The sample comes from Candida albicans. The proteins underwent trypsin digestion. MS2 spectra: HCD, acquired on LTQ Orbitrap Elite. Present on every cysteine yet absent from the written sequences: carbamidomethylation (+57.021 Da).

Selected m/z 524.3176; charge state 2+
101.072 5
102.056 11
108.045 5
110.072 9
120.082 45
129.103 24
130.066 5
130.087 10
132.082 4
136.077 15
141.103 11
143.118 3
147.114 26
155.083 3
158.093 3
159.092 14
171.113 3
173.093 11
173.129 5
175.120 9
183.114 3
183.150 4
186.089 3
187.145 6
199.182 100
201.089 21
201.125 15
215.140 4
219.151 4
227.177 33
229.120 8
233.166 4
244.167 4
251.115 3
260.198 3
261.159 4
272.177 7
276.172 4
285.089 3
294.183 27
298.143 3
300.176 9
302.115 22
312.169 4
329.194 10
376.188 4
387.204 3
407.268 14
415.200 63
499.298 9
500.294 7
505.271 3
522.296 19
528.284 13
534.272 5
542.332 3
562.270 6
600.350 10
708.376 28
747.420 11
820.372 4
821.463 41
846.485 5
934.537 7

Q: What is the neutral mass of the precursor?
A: 1046.621 Da, which is the difference m/z − 1.00728 multiplied by 2.

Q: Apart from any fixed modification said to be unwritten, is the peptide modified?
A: No, none.

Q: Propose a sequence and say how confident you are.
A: IIIWDLFK
Probability correct: 99%

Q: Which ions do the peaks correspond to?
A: 120.082 -> imm. F | 129.103 -> y1-H2O+ | 130.087 -> y1-NH3+ | 147.114 -> y1+ | 159.092 -> imm. W | 199.182 -> a2+ | 201.125 -> internal DL-CO | 227.177 -> b2+ | 229.120 -> internal DL | 233.166 -> internal LF-CO | 261.159 -> internal LF | 276.172 -> y2-H2O+ | 294.183 -> y2+ | 302.115 -> internal WD | 376.188 -> internal DLF | 407.268 -> y3+ | 415.200 -> internal IWD | 505.271 -> y4-NH3+ | 522.296 -> y4+ | 528.284 -> internal IIWD | 562.270 -> internal WDLF | 708.376 -> y5+ | 821.463 -> y6+ | 934.537 -> y7+

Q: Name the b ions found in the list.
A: b2.

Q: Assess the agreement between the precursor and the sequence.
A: With a calculated m/z of 524.3155, the error comes to +4.0 ppm.

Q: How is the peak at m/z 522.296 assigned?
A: Peak at m/z 522.296, assigned y4+: the last 4 residues (DLFK), charge 1+.